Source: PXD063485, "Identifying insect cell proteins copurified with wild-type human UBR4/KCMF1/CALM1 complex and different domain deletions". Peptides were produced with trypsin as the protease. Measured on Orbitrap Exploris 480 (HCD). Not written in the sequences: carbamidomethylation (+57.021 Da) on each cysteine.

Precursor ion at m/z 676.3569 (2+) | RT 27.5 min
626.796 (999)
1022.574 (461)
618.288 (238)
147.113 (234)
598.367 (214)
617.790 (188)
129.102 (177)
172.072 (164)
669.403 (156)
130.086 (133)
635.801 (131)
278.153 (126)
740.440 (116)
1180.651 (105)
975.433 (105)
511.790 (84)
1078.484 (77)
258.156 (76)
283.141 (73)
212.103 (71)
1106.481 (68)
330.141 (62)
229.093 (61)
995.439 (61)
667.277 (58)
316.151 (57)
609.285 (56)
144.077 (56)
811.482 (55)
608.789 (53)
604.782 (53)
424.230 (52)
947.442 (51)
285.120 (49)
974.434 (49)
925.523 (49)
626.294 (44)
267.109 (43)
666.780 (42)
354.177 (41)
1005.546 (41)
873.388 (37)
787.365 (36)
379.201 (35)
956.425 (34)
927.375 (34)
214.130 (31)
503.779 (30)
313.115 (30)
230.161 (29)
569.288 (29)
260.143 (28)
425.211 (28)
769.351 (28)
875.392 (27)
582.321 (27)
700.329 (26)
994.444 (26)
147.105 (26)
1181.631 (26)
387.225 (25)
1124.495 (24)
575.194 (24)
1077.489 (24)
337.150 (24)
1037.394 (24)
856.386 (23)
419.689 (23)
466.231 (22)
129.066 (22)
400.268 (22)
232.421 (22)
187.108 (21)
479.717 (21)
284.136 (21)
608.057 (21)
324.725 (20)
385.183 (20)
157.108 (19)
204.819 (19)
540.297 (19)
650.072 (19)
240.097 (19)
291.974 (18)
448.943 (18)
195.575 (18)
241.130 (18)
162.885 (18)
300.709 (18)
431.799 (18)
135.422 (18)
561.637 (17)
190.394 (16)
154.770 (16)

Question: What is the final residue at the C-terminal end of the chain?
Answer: K, that is, lysine.

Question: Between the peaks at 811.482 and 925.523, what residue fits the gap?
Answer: The match is asparagine (N): gap 114.041, residue mass 114.043.

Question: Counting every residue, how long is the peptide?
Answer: A total of 13 residues.

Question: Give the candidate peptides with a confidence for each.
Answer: (+43.01)-QGTPNAAAPTPRK (prob. 90%)

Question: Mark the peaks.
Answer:
y1 147.113
y3 400.268
y5 598.367
y6 669.403
y7 740.440
y8 811.482
y9 925.523
y10 1022.574
y10++ 511.790
y12 1180.651
b1 172.072
b2 229.093
b3 330.141
y1-H2O 129.102
y1-NH3 130.086
y10-NH3 1005.546
b3-NH3 313.115
a1 144.077
int PNA 283.141
int PNAA 354.177

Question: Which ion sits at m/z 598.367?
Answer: What appears at m/z 598.367 is y5, namely the last 5 residues (PTPRK), charge 1+.

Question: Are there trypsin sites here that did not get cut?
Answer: The enzyme failed to cut after R12, giving a count of 1.